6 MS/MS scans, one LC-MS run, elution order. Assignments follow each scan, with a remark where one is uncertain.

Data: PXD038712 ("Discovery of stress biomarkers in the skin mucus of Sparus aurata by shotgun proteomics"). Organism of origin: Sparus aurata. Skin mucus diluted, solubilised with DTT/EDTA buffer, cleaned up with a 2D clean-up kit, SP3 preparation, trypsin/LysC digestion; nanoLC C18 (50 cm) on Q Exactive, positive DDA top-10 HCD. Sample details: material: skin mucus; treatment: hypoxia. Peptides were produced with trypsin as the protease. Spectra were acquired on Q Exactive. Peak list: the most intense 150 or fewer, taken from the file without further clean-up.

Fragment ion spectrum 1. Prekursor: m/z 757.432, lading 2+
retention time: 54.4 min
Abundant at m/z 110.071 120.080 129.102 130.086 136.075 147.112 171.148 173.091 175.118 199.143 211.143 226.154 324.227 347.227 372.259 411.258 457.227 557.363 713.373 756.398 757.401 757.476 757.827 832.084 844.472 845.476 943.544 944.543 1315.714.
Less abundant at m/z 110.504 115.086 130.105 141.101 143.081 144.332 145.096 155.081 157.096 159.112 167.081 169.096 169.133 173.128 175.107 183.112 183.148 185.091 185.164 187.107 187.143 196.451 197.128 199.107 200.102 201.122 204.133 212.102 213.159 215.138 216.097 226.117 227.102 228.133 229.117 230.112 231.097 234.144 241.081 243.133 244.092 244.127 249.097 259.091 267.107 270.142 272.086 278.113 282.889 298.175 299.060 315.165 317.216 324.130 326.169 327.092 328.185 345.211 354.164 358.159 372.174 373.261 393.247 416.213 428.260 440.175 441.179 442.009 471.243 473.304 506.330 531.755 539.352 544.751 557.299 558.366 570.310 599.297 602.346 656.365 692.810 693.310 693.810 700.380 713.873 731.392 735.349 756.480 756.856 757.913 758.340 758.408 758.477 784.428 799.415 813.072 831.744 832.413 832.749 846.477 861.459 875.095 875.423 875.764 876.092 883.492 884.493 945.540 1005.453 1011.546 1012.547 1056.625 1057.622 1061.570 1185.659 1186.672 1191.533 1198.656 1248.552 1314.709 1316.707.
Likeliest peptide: VVEEIVIEETPKK picked at isotope +1, 0.99
Mods: none; Matched intensity: 29%; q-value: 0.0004; Source protein: Thymopoietin b (TMPO, A0A671VAU6); Organism: Sparus aurata; Residues the ladder does not order: P11-K12
Peak labels:
- 171.148: a2
- 129.102: y1-H2O
- 199.143: b2
- 844.472: y7
- 943.544: y8
- 147.112: y1
- 372.259: y3
- 944.543: y8 13C
- 1315.714: y11 13C
- 713.373: y6-H2O
- 130.086: y1-NH3
- 457.227: b4
- 845.476: y7 13C
- 1314.709: y11
- 731.392: y6
- 1056.625: y9
- 372.174: EEI internal
- 328.185: b3
- 1185.659: y10
- 471.243: VEEI internal
- 473.304: y4
- 570.310: b5
- 1057.622: y9 13C
- 602.346: y5
- 358.159: VEE internal
- 945.540: y8 13C2
- 373.261: y3 13C
- 354.164: EEI-H2O internal
- 1316.707: y11 13C2
- 846.477: y7 13C2
- 1186.672: y10 13C
- 130.105: y1-H2O 13C

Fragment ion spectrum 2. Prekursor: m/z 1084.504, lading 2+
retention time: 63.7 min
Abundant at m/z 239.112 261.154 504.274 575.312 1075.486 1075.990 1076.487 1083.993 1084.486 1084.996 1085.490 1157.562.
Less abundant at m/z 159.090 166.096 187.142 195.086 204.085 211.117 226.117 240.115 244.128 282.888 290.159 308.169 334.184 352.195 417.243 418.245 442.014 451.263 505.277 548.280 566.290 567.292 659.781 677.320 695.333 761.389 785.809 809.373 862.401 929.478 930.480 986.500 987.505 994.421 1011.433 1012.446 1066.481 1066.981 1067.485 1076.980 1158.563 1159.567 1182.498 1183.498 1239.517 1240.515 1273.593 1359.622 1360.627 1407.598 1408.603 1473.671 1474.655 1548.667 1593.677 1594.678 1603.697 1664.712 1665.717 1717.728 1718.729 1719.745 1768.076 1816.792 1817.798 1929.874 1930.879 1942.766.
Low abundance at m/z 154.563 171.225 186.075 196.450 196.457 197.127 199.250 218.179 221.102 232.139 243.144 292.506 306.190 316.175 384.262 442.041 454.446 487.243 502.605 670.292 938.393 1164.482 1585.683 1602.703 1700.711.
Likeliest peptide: HTIVDENSN[+0.9840]GNGPAWASGVNK, 0.98
Mods: deamidation on N9; Matched intensity: 61%; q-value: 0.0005; Residues the ladder does not order: H1-T2, S8-N9, G10-N11, P13-A14, G18-V19, N20-K21
Peak labels:
- 239.112: b2
- 1075.990: precursor-NH3(2+)
- 1076.487: precursor-NH3(2+) 13C
- 575.312: y6
- 504.274: y5
- 1157.562: y12
- 261.154: y2
- 1075.486: precursor-H2O(2+)
- 352.195: b3
- 986.500: y10
- 451.263: b4
- 1011.433: b9
- 761.389: y7
- 566.290: b5
- 929.478: y9
- 1717.728: y17
- 1930.879: y19 13C
- 1816.792: y18
- 1359.622: y14
- 1718.729: y17 13C
- 1183.498: b11 13C
- 1817.798: y18 13C
- 417.243: y4
- 159.090: imm(W)
- 1664.712: b16
- 1929.874: y19
- 1665.717: b16 13C
- 1603.697: y16 13C
- 1407.598: b14
- 1408.603: b14 13C
- 244.128: y2-NH3
- 1158.563: y12 13C
- 1182.498: b11
- 1360.627: y14 13C
- 505.277: y5 13C
- 226.117: GPA internal
- 1594.678: b15 13C
- 987.505: y10 13C
- 1593.677: b15
- 695.333: b6
- 1159.567: y12 13C2
- 809.373: b7
- 1473.671: y15
- 1076.980: precursor-NH3(2+) 13C2
- 677.320: b6-H2O
- 1239.517: b12
- 548.280: b5-H2O
- 334.184: b3-H2O
- 1240.515: b12 13C
- 240.115: b2 13C
- 1719.745: y17 13C2
- 211.117: a2
- 418.245: y4 13C
- 930.480: y9 13C
- 659.781: b13-H2O(2+)
- 567.292: b5 13C
- 1602.703: y16
- 1700.711: y17-NH3
- 1164.482: b11-H2O
- 1585.683: y16-NH3
- 221.102: b2-H2O
- 243.144: y2-H2O
- 487.243: y5-NH3

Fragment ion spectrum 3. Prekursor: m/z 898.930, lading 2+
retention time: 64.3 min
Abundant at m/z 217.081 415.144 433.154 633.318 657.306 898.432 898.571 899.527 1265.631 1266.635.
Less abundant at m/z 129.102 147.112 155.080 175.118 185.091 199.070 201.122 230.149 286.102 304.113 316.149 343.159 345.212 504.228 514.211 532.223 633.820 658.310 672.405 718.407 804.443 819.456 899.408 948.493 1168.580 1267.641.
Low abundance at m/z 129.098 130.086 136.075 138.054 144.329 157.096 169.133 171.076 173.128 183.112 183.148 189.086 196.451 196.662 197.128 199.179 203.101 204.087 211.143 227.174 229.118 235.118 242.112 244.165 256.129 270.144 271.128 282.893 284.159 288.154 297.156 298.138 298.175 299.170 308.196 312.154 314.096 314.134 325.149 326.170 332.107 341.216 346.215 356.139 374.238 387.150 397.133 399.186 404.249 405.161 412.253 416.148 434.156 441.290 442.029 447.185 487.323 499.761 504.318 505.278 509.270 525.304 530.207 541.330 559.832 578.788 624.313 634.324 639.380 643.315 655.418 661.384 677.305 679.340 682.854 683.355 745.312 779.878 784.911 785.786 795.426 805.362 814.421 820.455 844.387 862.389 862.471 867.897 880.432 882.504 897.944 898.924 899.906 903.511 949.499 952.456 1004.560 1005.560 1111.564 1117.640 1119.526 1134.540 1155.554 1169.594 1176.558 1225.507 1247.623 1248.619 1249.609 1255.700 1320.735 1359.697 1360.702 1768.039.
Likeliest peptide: TDSEVPGYETGGTVSGIK, 0.99
Mods: none; Matched intensity: 52%; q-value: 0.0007; Source protein: AHNAK nucleoprotein (AHNAK, A0A671VWS5); Organism: Sparus aurata; Residues the ladder does not order: T1-D2, G12-V14, S15-I17
Peak labels:
- 1265.631: y13
- 1266.635: y13 13C
- 217.081: b2
- 433.154: b4
- 415.144: b4-H2O
- 633.318: y13(2+)
- 129.102: y1-H2O
- 316.149: SEV internal
- 819.456: y9
- 633.820: y13(2+) 13C
- 514.211: b5-H2O
- 1168.580: y12
- 532.223: b5
- 504.228: a5
- 199.070: b2-H2O
- 304.113: b3
- 286.102: b3-H2O
- 147.112: y1
- 718.407: y8
- 948.493: y10
- 1267.641: y13 13C2
- 201.122: TV internal
- 155.080: PG internal
- 1111.564: y11
- 404.249: y4
- 136.075: imm(Y)
- 898.924: precursor(2+)
- 1169.594: y12 13C
- 682.854: y14(2+)
- 434.156: b4 13C
- 416.148: b4-H2O 13C
- 405.161: a4
- 949.499: y10 13C
- 1247.623: y13-H2O
- 229.118: EV internal
- 189.086: a2
- 298.138: SEV-H2O internal
- 661.384: y7
- 820.455: y9 13C
- 197.128: VP internal
- 634.324: y13(2+) 13C2
- 314.096: DSE-H2O internal
- 447.185: PGYE internal
- 130.086: y1-NH3
- 332.107: DSE internal
- 183.112: TV-H2O internal
- 1248.619: y13-H2O 13C
- 173.128: TV-CO internal
- 683.355: y14(2+) 13C
- 288.154: TVS internal
- 624.313: y13-H2O(2+)
- 326.170: EVP internal
- 169.133: VP-CO internal
- 270.144: TVS-H2O internal

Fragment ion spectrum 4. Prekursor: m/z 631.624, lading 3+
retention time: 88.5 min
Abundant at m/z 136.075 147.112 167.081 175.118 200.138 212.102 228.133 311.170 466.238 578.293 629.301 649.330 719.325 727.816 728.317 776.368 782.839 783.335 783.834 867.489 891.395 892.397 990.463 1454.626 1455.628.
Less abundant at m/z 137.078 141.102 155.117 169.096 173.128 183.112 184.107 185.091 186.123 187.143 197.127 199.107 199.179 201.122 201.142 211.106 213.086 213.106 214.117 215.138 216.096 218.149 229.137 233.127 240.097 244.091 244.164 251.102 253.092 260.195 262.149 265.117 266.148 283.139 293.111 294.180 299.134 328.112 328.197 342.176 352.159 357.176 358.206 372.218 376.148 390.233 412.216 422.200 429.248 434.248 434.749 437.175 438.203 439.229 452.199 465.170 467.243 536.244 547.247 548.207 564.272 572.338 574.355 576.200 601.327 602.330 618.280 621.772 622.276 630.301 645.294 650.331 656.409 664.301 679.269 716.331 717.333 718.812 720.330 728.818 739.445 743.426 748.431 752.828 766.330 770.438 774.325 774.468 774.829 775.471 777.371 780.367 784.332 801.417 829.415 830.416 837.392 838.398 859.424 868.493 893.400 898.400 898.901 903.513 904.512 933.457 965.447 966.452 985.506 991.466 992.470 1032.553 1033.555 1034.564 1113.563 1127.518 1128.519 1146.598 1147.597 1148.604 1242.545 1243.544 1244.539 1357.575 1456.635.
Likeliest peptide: PNVQPDDHVDFYGFSR, 0.99
Mods: none; Matched intensity: 59%; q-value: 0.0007; Source protein: Oxysterol-binding protein (LOC115575913, A0A671TXE6); Organism: Sparus aurata; Residues the ladder does not order: G13-F14
Peak labels:
- 212.102: b2
- 891.395: y7
- 727.816: y12(2+)
- 136.075: imm(Y)
- 728.317: y12(2+) 13C
- 776.368: y6
- 311.170: b3
- 228.133: VQ internal
- 990.463: y8
- 783.335: y13-NH3(2+)
- 892.397: y7 13C
- 1454.626: y12
- 783.834: y13-NH3(2+) 13C
- 200.138: VQ-CO internal
- 175.118: y1
- 782.839: y13-H2O(2+)
- 1455.628: y12 13C
- 466.238: y4
- 629.301: y5
- 991.466: y8 13C
- 186.123: NV-CO internal
- 1127.518: y9
- 777.371: y6 13C
- 728.818: y12(2+) 13C2
- 184.107: a2
- 465.170: PDDH internal
- 253.092: DH internal
- 214.117: NV internal
- 621.772: y10(2+)
- 439.229: b4
- 1128.519: y9 13C
- 328.112: PDD internal
- 718.812: y12-H2O(2+)
- 766.330: b7
- 622.276: y10(2+) 13C
- 679.269: PDDHVD internal
- 1242.545: y10
- 784.332: y13-NH3(2+) 13C2
- 422.200: b4-NH3
- 893.400: y7 13C2
- 452.199: b8(2+)
- 1456.635: y12 13C2
- 1243.544: y10 13C
- 213.106: b2 13C
- 137.078: imm(Y) 13C
- 185.091: PD-CO internal
- 992.470: y8 13C2
- 898.400: y15(2+)
- 898.901: y15(2+) 13C
- 229.137: VQ internal 13C
- 342.176: NVQ internal
- 201.142: VQ-CO internal 13C
- 262.149: y2
- 1244.539: y10 13C2
- 1357.575: y11
- 630.301: y5 13C
- 213.086: PD internal
- 467.243: y4 13C
- 352.159: DHV internal

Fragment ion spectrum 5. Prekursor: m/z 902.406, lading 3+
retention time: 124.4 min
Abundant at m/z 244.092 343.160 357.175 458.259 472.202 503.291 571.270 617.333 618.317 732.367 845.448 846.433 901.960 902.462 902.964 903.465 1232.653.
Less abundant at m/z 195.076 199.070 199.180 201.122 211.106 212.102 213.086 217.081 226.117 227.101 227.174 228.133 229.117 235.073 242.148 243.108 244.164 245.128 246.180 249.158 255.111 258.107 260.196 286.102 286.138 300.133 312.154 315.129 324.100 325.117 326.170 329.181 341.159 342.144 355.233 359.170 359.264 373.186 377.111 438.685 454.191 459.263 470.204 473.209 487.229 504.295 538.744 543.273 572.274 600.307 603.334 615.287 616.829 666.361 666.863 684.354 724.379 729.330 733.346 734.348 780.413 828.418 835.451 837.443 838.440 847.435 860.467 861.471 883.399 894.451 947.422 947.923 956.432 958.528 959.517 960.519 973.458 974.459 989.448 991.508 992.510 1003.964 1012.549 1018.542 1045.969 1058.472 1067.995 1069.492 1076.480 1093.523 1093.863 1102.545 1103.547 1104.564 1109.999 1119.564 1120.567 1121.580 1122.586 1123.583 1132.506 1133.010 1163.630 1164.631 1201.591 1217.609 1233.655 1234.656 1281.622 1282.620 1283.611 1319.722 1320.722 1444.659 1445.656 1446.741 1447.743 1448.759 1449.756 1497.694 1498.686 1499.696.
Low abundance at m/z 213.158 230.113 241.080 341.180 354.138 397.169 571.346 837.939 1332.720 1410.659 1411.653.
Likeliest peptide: NPFQQNM[+15.9949]LSMSEC[+57.0215]YILDN[+0.9840]GGNKK, 0.70; other, 0.30
Peak labels:
- 846.433: y8
- 618.317: y6
- 503.291: y5
- 959.517: y9
- 733.346: y7
- 359.170: b3
- 847.435: y8 13C
- 342.144: b3-NH3
- 212.102: b2
- 1282.620: y11
- 195.076: b2-NH3
- 487.229: b4
- 1498.686: y13
- 341.159: b3-H2O
- 989.448: b8
- 615.287: b5
- 1076.480: b9
- 1058.472: b9-H2O
- 960.519: y9 13C
- 729.330: b6
- 1104.564: y10-H2O
- 377.111: SEC[+57.0215] internal
- 734.348: y7 13C
- 373.186: PFQ internal
- 828.418: y8-H2O
- 1499.696: y13 13C
- 1045.969: y18(2+)
- 504.295: y5 13C
- 470.204: b4-NH3
- 1109.999: y19(2+)

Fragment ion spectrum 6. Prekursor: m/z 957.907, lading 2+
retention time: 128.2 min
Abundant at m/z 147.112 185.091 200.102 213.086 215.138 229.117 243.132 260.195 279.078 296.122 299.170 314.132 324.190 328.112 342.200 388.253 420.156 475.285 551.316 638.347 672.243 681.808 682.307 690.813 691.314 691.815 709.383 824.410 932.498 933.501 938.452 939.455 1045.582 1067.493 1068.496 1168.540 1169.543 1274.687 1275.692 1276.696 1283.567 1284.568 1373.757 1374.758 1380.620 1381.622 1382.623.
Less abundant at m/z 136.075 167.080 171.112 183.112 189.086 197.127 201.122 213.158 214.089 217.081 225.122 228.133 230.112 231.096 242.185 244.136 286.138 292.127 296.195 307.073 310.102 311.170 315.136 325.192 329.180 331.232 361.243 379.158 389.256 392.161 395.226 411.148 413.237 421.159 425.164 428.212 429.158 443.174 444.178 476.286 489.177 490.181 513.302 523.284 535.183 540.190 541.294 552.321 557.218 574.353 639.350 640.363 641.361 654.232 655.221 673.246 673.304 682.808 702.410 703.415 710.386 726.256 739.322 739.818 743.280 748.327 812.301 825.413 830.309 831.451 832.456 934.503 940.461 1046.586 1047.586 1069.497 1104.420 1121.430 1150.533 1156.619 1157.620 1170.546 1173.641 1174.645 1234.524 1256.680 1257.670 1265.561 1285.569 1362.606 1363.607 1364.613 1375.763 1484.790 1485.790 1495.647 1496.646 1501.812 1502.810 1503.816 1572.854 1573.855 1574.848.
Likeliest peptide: C[+39.9949]YLDPDTENDASYGALK, 0.75; other, 0.25
Peak labels:
- 690.813: y13(2+)
- 1380.620: y13
- 1381.622: y13 13C
- 213.086: DP internal
- 938.452: y9
- 691.314: y13(2+) 13C
- 1168.540: y11
- 1067.493: y10
- 638.347: y6
- 420.156: b3
- 147.112: y1
- 388.253: y4
- 229.117: LD internal
- 709.383: y7
- 314.132: PDT internal
- 260.195: y2
- 681.808: y13-H2O(2+)
- 682.307: y13-H2O(2+) 13C
- 279.078: a2
- 185.091: DP-CO internal
- 1283.567: y12
- 824.410: y8
- 939.455: y9 13C
- 551.316: y5
- 1169.543: y11 13C
- 691.815: y13(2+) 13C2
- 1382.623: y13 13C2
- 1068.496: y10 13C
- 296.122: PDT-H2O internal
- 1284.568: y12 13C
- 328.112: DPD internal
- 672.243: PDTEND internal
- 136.075: imm(Y)
- 1363.607: y13-H2O 13C
- 443.174: PDTE internal
- 639.350: y6 13C
- 710.386: y7 13C
- 682.808: y13-H2O(2+) 13C2
- 307.073: b2
- 825.413: y8 13C
- 331.232: y3
- 392.161: a3
- 201.122: LD-CO internal
- 1362.606: y13-H2O
- 231.096: TE internal
- 535.183: b4
- 1069.497: y10 13C2
- 552.321: y5 13C
- 1170.546: y11 13C2
- 429.158: DPDT internal
- 389.256: y4 13C
- 1496.646: y14 13C
- 557.218: PDTEN internal
- 217.081: DT internal
- 739.818: y14-NH3(2+)
- 1495.647: y14
- 940.461: y9 13C2
- 421.159: b3 13C
- 379.158: ASYG internal
- 1364.613: y13-H2O 13C2
- 748.327: y14(2+)
- 292.127: YGA internal
- 214.089: DP internal 13C
- 242.185: y2-H2O
- 1285.569: y12 13C2
- 1265.561: y12-H2O
- 1150.533: y11-H2O
- 739.322: y14-H2O(2+)
- 673.246: PDTEND internal 13C
- 444.178: PDTE internal 13C
- 315.136: PDT internal 13C
- 189.086: DT-CO internal